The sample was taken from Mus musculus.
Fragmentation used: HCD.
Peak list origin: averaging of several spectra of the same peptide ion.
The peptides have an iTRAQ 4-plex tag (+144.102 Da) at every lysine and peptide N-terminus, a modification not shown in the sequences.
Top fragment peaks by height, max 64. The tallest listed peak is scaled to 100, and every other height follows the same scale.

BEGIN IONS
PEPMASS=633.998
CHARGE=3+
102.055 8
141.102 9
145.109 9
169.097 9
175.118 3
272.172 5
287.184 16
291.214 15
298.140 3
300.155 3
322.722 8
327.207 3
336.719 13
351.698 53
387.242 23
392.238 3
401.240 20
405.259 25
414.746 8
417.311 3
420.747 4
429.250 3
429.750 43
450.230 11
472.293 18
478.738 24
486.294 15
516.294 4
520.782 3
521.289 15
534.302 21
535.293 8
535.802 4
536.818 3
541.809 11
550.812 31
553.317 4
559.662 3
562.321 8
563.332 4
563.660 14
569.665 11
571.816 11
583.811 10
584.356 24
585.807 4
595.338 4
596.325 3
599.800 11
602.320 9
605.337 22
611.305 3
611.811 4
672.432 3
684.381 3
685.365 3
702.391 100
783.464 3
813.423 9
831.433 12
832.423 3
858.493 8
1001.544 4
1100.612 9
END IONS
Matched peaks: 291.214 y_1 +K; 405.259 y_2 +N; 534.302 y_3 +E; 605.337 y_4 +A; 702.391 y_5 +P; 351.698 y_5²⁺; 831.433 y_6 +E; 1001.544 y_8 +GL; 417.311 b_1 +K; 450.230 b_5²⁺; 478.738 b_6²⁺ +G; 599.800 b_8²⁺ +LE; 387.242 y_2-H2O; 516.294 y_3-H2O; 684.381 y_5-H2O; 685.365 y_5-NH3; 813.423 y_6-H2O; 287.184 b_3-H3PO4²⁺; 672.432 b_4-H3PO4; 336.719 b_4-H3PO4²⁺; 401.240 b_5-H3PO4²⁺; 858.493 b_6-H3PO4; 429.750 b_6-H3PO4²⁺; 486.294 b_7-H3PO4²⁺; 1100.612 b_8-H3PO4; 550.812 b_8-H3PO4²⁺; 141.102 internal PA-CO; 169.097 internal PA; 298.140 internal EPA; 300.155 internal EGL; 102.055 immonium E; 145.109 tag ion; 832.423 y_6 iso1
Match: KSS[+79.9663]VEGLEPAENK (75%); alternatively KS[+79.9663]SVEGLEPAENK (25%)
Same sequence; the site is what is uncertain.
Organism: Mus musculus